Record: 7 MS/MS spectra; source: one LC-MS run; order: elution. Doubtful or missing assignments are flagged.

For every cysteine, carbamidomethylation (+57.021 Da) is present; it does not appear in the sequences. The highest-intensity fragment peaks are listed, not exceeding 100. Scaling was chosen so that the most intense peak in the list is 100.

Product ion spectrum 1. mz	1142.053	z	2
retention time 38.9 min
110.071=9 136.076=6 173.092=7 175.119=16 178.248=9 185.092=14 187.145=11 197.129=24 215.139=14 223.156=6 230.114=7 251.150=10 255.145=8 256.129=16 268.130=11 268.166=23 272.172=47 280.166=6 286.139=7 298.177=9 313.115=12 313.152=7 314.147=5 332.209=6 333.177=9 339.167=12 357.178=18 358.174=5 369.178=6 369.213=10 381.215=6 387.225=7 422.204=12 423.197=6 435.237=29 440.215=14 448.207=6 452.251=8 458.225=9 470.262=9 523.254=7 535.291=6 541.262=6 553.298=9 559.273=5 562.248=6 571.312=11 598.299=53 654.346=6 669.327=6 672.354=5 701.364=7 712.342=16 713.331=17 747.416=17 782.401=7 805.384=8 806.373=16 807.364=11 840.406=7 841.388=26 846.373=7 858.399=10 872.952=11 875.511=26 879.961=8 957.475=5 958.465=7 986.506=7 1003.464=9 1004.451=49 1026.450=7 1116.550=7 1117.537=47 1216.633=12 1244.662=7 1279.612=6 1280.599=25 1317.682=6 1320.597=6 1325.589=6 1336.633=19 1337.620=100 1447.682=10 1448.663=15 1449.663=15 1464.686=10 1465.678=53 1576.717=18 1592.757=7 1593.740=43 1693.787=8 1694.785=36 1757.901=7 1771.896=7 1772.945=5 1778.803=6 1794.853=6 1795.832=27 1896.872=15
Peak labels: 175.119 (y1 +R), 272.172 (y2 +P), 435.237 (y3 +Y), 598.299 (y4 +Y), 713.331 (y5 +N(+0.98)), 841.388 (y6 +Q), 1004.451 (y7 +Y), 1117.537 (y8 +L), 1280.599 (y9 +Y), 1337.620 (y10 +G), 1465.678 (y11 +Q), 1593.740 (y12 +Q), 1694.785 (y13 +T), 1795.832 (y14 +T), 1896.872 (y15 +T), 215.139 (b2 +IT), 387.225 (b4 +AT), 255.145 (y2-NH3), 1320.597 (y10-NH3), 1448.663 (y11-NH3), 1576.717 (y12-NH3), 1778.803 (y14-NH3), 197.129 (b2-H2O), 268.166 (b3-H2O), 369.213 (b4-H2O), 470.262 (b5-H2O), 571.312 (b6-H2O), 672.354 (b7-H2O), 187.145 (a2), 173.092 (int(TA)), 230.114 (int(TQ)), 314.147 (int(QQG)), 358.174 (int(TQQ)), 136.076 (Y immonium), 1449.663 (y11-NH3 M+1)
Shortlist:
1) ITATTTTQQGYLYQN(+0.98)YYPR (likely)
2) ITATTTTQQGYLYQ(+0.98)NYYPR (long shot)
The site of the modification is ambiguous.

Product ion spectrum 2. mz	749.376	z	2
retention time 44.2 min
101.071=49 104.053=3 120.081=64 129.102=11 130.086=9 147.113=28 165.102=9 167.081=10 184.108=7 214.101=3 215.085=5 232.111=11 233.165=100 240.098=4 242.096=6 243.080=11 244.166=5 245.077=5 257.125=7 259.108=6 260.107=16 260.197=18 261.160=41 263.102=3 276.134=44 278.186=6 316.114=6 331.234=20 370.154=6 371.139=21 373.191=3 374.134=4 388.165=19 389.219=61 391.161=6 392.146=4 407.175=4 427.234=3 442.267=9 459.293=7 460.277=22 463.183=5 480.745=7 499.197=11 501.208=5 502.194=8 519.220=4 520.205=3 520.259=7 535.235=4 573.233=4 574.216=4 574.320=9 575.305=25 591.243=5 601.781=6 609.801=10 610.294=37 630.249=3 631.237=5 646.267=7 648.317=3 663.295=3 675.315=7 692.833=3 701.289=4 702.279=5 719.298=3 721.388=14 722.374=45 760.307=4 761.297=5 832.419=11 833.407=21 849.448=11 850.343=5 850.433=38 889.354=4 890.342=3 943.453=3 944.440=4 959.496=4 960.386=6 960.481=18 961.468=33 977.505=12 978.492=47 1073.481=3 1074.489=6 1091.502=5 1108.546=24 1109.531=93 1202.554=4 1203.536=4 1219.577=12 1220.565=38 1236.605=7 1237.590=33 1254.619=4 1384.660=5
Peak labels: 147.113 (y1 +K), 260.197 (y2 +L), 331.234 (y3 +A), 460.277 (y4 +Q(+0.98)), 575.305 (y5 +D), 722.374 (y6 +F), 850.433 (y7 +Q), 978.492 (y8 +Q), 1109.531 (y9 +M), 1237.590 (y10 +Q), 1384.660 (y11 +F), 692.833 (y11++), 261.160 (b2 +LF), 389.219 (b3 +Q), 520.259 (b4 +M), 648.317 (b5 +Q), 129.102 (y1-H2O), 130.086 (y1-NH3), 442.267 (y4-H2O), 832.419 (y7-H2O), 833.407 (y7-NH3), 960.481 (y8-H2O), 961.468 (y8-NH3), 480.745 (y8-H2O++), 1219.577 (y10-H2O), 610.294 (y10-H2O++), 233.165 (a2), 232.111 (int(QM-CO)), 245.077 (int(DQ(+0.98))), 257.125 (int(QQ)), 260.107 (int(QM)), 263.102 (int(FD)), 276.134 (int(FQ)), 316.114 (int(DQ(+0.98)A)), 388.165 (int(QMQ)), 391.161 (int(QFD)), 392.146 (int(FDQ(+0.98))), 407.175 (int(FQM)), 463.183 (int(FDQ(+0.98)A)), 519.220 (int(QQFD)), 520.205 (int(QFDQ(+0.98))), 535.235 (int(FQMQ)), 101.071 (Q immonium), 104.053 (M immonium), 120.081 (F immonium)
Shortlist:
1) LFQMQQFDQ(+0.98)ALK (near certain)

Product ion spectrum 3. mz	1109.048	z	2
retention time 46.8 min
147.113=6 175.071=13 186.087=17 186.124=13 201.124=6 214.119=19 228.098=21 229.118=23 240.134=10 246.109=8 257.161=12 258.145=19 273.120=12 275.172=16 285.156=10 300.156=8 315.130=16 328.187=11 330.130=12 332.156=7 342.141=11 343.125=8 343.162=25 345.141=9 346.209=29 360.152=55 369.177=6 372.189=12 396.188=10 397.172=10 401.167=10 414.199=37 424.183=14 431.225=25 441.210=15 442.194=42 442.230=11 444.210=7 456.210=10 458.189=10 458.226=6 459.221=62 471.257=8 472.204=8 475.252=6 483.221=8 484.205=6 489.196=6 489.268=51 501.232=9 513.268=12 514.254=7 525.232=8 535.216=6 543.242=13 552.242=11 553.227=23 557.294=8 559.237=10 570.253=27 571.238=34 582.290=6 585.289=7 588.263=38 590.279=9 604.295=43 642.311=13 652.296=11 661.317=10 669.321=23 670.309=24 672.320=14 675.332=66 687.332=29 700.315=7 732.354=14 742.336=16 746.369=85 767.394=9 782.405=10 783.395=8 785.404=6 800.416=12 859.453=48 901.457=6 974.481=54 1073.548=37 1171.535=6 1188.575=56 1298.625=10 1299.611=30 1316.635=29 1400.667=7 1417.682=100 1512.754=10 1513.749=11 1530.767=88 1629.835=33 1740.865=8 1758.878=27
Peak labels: 147.113 (y1 +K), 275.172 (y2 +Q), 346.209 (y3 +A), 489.268 (y4 +E(+14.02)), 604.295 (y5 +D), 675.332 (y6 +A), 746.369 (y7 +A), 859.453 (y8 +I), 974.481 (y9 +D), 1073.548 (y10 +V), 1188.575 (y11 +D), 1316.635 (y12 +Q), 1417.682 (y13 +T), 1530.767 (y14 +L), 1629.835 (y15 +V), 1758.878 (y16 +E), 175.071 (b2 +SS), 246.109 (b3 +A), 360.152 (b4 +N), 459.221 (b5 +V), 588.263 (b6 +E), 687.332 (b7 +V), 800.416 (b8 +L), 901.457 (b9 +T), 257.161 (y2-H2O), 258.145 (y2-NH3), 471.257 (y4-H2O), 1298.625 (y12-H2O), 1299.611 (y12-NH3), 1400.667 (y13-NH3), 1512.754 (y14-H2O), 1513.749 (y14-NH3), 1740.865 (y16-H2O), 228.098 (b3-H2O), 342.141 (b4-H2O), 343.125 (b4-NH3), 441.210 (b5-H2O), 442.194 (b5-NH3), 570.253 (b6-H2O), 571.238 (b6-NH3), 669.321 (b7-H2O), 670.309 (b7-NH3), 782.405 (b8-H2O), 783.395 (b8-NH3), 332.156 (a4), 431.225 (a5), 186.087 (int(AN)), 186.124 (int(NV-CO)), 201.124 (int(VE-CO)), 214.119 (int(NV)), 229.118 (int(VE)), 273.120 (int(SAN)), 285.156 (int(ANV)), 300.156 (int(DIA)), 328.187 (int(VEV)), 330.130 (int(DVD)), 343.162 (int(NVE)), 345.141 (int(TQD)), 372.189 (int(SANV)), 401.167 (int(AADE(+14.02))), 414.199 (int(ANVE)), 442.230 (int(NVEV)), 444.210 (int(TQDV)), 458.189 (int(QDVD)), 458.226 (int(LTQD))
Shortlist:
1) SSANVEVLTQDVDIAADE(+14.02)AQK (very likely)

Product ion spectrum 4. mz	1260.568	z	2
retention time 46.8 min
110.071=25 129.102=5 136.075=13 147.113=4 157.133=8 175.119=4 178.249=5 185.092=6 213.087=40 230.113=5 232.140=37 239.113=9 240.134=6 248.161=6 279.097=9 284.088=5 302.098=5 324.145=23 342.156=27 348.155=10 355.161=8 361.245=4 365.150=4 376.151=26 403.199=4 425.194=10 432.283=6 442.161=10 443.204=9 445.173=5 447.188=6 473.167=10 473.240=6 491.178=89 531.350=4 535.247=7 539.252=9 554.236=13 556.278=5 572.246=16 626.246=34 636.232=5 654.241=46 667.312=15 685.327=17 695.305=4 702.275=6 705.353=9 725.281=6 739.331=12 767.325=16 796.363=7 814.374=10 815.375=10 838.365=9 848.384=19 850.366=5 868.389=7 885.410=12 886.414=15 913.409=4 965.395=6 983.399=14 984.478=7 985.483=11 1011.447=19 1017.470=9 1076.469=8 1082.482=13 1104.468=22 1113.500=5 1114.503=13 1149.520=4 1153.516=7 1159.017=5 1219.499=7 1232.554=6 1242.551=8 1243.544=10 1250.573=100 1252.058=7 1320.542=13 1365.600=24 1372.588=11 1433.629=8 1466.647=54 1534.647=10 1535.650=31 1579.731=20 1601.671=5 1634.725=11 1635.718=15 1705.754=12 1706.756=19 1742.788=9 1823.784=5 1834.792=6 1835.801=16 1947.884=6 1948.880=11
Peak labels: 175.119 (y1 +R), 232.140 (y2 +G), 535.247 (y5 +TSD), 705.353 (y7 +GL), 1113.500 (y10 +YNM), 1242.551 (y11 +E), 1534.647 (y13 +YE), 342.156 (b3 +GFH), 443.204 (b4 +T), 572.246 (b5 +E), 685.327 (b6 +L), 814.374 (b7 +E), 885.410 (b8 +A), 984.478 (b9 +V), 324.145 (b3-H2O), 425.194 (b4-H2O), 554.236 (b5-H2O), 796.363 (b7-H2O), 403.199 (int(MGLT)), 110.071 (H immonium), 136.075 (Y immonium), 815.375 (b7 M+1), 886.414 (b8 M+1), 985.483 (b9 M+1), 1114.503 (y10 M+1), 1243.544 (y11 M+1), 1535.650 (y13 M+1)
Shortlist:
1) GFHTELEAVYEEYNMGLTSDGR picked at isotope +2 (near certain)

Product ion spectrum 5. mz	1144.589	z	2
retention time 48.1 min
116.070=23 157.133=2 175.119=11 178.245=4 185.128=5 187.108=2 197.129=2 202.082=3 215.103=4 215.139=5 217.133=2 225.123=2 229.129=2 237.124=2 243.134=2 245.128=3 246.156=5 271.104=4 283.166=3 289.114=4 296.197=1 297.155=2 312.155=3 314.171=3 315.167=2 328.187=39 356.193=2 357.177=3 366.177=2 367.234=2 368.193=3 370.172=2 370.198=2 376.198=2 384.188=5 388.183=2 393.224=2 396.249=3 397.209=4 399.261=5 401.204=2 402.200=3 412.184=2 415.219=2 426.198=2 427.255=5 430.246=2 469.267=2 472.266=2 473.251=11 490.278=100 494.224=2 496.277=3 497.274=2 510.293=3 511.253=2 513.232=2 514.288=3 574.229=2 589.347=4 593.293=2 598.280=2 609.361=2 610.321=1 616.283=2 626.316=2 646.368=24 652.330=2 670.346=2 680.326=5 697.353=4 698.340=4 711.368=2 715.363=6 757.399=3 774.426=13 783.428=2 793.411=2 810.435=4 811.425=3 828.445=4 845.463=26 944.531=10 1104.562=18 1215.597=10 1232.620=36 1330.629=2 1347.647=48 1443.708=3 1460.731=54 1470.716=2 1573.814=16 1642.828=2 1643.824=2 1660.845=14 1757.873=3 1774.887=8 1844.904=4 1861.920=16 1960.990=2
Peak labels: 175.119 (y1 +R), 246.156 (y2 +A), 393.224 (y3 +F), 490.278 (y4 +P), 589.347 (y5 +V), 646.368 (y6 +G), 774.426 (y7 +Q), 845.463 (y8 +A), 944.531 (y9 +V), 1104.562 (y10 +C), 1232.620 (y11 +Q), 1347.647 (y12 +D), 1460.731 (y13 +I), 1573.814 (y14 +I), 1660.845 (y15 +S), 1774.887 (y16 +N), 1861.920 (y17 +S), 1960.990 (y18 +V), 185.128 (b2 +LA), 328.187 (b3 +E(+14.02)), 427.255 (b4 +V), 514.288 (b5 +S), 715.363 (b7 +NS), 828.445 (b8 +I), 1443.708 (b13), 229.129 (y2-NH3), 376.198 (y3-NH3), 472.266 (y4-H2O), 473.251 (y4-NH3), 757.399 (y7-NH3), 1215.597 (y11-NH3), 1330.629 (y12-NH3), 1643.824 (y15-NH3), 1757.873 (y16-NH3), 1844.904 (y17-NH3), 496.277 (b5-H2O), 610.321 (b6-H2O), 697.353 (b7-H2O), 698.340 (b7-NH3), 810.435 (b8-H2O), 811.425 (b8-NH3), 157.133 (a2), 399.261 (a4), 187.108 (int(VS)), 197.129 (int(VP)), 202.082 (int(SN)), 215.103 (int(AE(+14.02))), 215.139 (int(E(+14.02)V-CO)), 217.133 (int(PF-CO)), 225.123 (int(E(+14.02)V-H2O)), 243.134 (int(E(+14.02)V)), 245.128 (int(PF)), 271.104 (int(SNS-H2O)), 289.114 (int(SNS)), 297.155 (int(NSI-H2O)), 314.171 (int(AE(+14.02)V)), 315.167 (int(NSI)), 356.193 (int(VAQG)), 357.177 (int(IDQ)), 388.183 (int(VSNS)), 401.204 (int(AE(+14.02)VS)), 402.200 (int(SNSI))
Shortlist:
1) LAE(+14.02)VSNSIIDQCVAQGVPFAR (very likely)

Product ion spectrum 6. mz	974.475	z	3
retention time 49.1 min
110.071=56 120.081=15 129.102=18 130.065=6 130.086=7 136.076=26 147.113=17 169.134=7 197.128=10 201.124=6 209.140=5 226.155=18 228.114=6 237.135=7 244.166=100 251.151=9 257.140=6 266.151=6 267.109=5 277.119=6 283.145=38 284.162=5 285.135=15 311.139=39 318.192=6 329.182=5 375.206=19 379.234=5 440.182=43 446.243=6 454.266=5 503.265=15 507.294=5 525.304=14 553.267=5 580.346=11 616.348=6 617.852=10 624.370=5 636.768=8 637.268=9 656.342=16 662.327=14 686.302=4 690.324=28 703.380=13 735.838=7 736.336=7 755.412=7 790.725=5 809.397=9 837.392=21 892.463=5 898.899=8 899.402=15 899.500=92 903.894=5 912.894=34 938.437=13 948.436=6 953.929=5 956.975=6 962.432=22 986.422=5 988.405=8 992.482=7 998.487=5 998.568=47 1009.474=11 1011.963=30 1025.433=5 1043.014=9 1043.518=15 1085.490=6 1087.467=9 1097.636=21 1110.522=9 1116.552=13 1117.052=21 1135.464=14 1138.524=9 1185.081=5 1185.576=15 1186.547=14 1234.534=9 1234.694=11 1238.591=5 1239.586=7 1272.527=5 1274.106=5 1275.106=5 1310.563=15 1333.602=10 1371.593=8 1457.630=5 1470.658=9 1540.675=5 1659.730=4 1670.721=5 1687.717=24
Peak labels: 147.113 (y1 +K), 244.166 (y2 +P), 375.206 (y3 +M), 446.243 (y4 +A), 503.265 (y5 +G), 616.348 (y6 +L), 703.380 (y7 +S), 899.500 (y9 +PV), 998.568 (y10 +V), 1097.636 (y11 +V), 1234.694 (y12 +H), 617.852 (y12++), 892.463 (y17++), 956.975 (y18++ +E), 992.482 (y19++ +A), 1043.014 (y20++ +T), 1116.552 (y21++ +F), 1185.081 (y22++ +H), 311.139 (b2 +YF), 440.182 (b3 +E), 553.267 (b4 +I), 690.324 (b5 +H), 837.392 (b6 +F), 938.437 (b7 +T), 1009.474 (b8 +A), 1138.524 (b9 +E), 1310.563 (b11 +GD), 1457.630 (b12 +F), 1687.717 (b14 +TE), 912.894 (b15++ +H), 962.432 (b16++ +V), 1011.963 (b17++ +V), 1238.591 (b22++), 1274.106 (b23++ +A), 129.102 (y1-H2O), 130.086 (y1-NH3), 226.155 (y2-H2O), 1540.675 (b13-H2O), 903.894 (b15-H2O++), 283.145 (a2), 662.327 (a5), 809.397 (a6), 1110.522 (a9), 1659.730 (a14), 169.134 (int(VP-CO)), 197.128 (int(VP)), 201.124 (int(SL)), 209.140 (int(HV-CO)), 237.135 (int(HV)), 251.151 (int(IH)), 257.140 (int(HF-CO)), 266.151 (int(PVS-H2O)), 267.109 (int(EH)), 277.119 (int(FE)), 284.162 (int(PVS)), 285.135 (int(HF)), 329.182 (int(SLGA)), 454.266 (int(PVSLG)), 525.304 (int(PVSLGA)), 110.071 (H immonium), 120.081 (F immonium), 136.076 (Y immonium), 1043.518 (y20++ M+1), 1117.052 (y21++ M+1)
Shortlist:
1) YFEIHFTAEGDFTEHVVPVSLGAMPK (near certain)

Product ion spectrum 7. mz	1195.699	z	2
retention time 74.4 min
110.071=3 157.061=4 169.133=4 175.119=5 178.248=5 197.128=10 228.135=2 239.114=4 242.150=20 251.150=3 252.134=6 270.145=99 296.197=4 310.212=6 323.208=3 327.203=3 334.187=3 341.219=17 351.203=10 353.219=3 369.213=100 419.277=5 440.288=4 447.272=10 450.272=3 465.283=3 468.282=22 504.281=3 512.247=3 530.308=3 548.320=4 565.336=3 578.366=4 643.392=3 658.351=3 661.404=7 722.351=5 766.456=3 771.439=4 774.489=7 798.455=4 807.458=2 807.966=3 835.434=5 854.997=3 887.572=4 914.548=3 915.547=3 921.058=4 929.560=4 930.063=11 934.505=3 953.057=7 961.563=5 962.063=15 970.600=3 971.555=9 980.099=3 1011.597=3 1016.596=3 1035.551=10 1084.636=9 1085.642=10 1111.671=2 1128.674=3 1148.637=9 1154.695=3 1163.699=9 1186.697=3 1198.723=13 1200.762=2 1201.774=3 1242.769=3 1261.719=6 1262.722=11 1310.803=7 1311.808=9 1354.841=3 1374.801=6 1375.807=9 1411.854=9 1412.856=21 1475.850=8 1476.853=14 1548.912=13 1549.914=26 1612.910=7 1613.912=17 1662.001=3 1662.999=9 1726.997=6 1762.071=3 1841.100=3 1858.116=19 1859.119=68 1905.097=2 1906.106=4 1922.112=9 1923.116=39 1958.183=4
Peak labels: -
Shortlist: unidentified

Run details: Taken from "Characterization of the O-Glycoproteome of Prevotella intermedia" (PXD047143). Species: Prevotella intermedia ATCC 25611 = DSM 20706. Conditions of this sample: strain: ATCC 25611. The digestion used trypsin. Instrument | Orbitrap Fusion Lumos.